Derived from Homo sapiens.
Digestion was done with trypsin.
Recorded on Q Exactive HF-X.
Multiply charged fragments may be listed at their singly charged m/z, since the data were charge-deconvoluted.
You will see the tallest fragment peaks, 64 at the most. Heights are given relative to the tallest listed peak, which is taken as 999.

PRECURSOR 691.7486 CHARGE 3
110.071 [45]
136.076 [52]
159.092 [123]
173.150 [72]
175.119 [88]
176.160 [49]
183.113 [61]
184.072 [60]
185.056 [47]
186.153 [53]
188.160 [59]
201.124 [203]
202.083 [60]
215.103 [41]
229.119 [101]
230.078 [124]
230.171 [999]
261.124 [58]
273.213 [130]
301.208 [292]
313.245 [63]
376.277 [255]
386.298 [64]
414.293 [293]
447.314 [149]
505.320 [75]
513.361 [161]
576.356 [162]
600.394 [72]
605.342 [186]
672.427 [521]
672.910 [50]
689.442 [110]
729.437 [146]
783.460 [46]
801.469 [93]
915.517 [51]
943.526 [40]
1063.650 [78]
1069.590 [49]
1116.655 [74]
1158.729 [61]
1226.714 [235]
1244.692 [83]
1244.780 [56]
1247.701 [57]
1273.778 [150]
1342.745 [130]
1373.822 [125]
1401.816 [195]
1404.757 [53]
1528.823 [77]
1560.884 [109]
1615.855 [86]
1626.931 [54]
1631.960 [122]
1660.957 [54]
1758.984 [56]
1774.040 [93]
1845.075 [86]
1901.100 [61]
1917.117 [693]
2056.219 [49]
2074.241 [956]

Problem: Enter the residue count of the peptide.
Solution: Peptide length = 12 residues.

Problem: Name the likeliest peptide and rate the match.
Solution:
1) [TMT6plex]-ALVSEWK[TMT6plex]EPQAK[TMT6plex] | 99%

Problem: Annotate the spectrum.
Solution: 159.09 W immonium; 230.17 intact tag; 273.21 a1; 301.21 b1; 376.28 y1; 386.30 a2; 414.29 b2; 447.31 y2; 513.36 b3; 600.39 b4; 672.43 y4; 672.91 y7++; 729.44 b5; 783.46 y5-H2O; 801.47 y5; 915.52 b6; 1158.73 y6; 1373.82 a8; 1401.82 b8; 1560.88 y9; 1626.93 b10